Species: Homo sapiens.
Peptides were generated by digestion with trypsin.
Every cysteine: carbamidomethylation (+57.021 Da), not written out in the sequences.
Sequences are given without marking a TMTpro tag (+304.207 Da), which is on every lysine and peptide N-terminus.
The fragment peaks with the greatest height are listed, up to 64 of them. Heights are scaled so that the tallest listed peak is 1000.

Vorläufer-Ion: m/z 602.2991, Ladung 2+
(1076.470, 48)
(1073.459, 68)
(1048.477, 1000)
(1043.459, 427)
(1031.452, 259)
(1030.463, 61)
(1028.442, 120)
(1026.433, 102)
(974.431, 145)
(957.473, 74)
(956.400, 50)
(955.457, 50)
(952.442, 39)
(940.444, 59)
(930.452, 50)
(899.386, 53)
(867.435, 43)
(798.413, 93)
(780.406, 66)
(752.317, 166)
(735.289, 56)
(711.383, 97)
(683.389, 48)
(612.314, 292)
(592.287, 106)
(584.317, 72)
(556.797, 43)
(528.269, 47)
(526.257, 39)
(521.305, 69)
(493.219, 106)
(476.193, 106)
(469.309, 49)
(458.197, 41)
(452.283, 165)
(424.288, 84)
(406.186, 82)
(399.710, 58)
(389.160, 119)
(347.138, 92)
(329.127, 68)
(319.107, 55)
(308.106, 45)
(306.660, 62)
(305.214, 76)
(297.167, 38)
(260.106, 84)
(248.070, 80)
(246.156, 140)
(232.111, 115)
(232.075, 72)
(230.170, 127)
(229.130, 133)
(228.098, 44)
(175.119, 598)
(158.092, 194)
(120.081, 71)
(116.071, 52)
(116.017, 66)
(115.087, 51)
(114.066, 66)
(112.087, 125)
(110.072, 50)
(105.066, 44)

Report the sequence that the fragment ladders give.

The precursor ion at m/z 602.2991 carries charge 2+, so its neutral mass is 1202.584 Da.

y series read C-terminus first; origin at water plus a proton (19.018):
y1 175.119: +156.101 = R
y2 246.156: +71.037 = A
y3 406.186: +160.030 = C(+57.02)
y4 493.219: +87.033 = S
y5 592.287: +99.068 = V
y6 752.317: +160.030 = C(+57.02)
Subtracting the last y ion from MH+: 451.27 = F with the terminal +304.21

b series, read from the N-terminus, starting from a proton (1.007):
b1 452.283: +451.276 = F with the terminal +304.21
b2 612.314: +160.031 = C(+57.02)
b3 711.383: +99.069 = V
b4 798.413: +87.030 = S
From: last b ion; to: whole peptide (MH+ - H2O); difference: 387.17 = unidentified residues

This spectrum was matched to FCVSCAR, which has a computed mass of 1202.586 Da.

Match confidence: near certain, 99%
Ions assigned: 175.119 (y1) | 246.156 (y2) | 406.186 (y3) | 493.219 (y4) | 592.287 (y5) | 752.317 (y6) | 452.283 (b1) | 612.314 (b2) | 711.383 (b3) | 798.413 (b4) | 158.092 (y1-NH3) | 229.130 (y2-NH3) | 389.160 (y3-NH3) | 476.193 (y4-NH3) | 735.289 (y6-NH3) | 780.406 (b4-H2O) | 424.288 (a1) | 584.317 (a2) | 683.389 (a3) | 319.107 (int(SCA)) | 329.127 (int(CVS-H2O)) | 347.138 (int(CVS)) | 112.087 (R-NH3 immonium) | 120.081 (F immonium) | 305.214 (whole tag)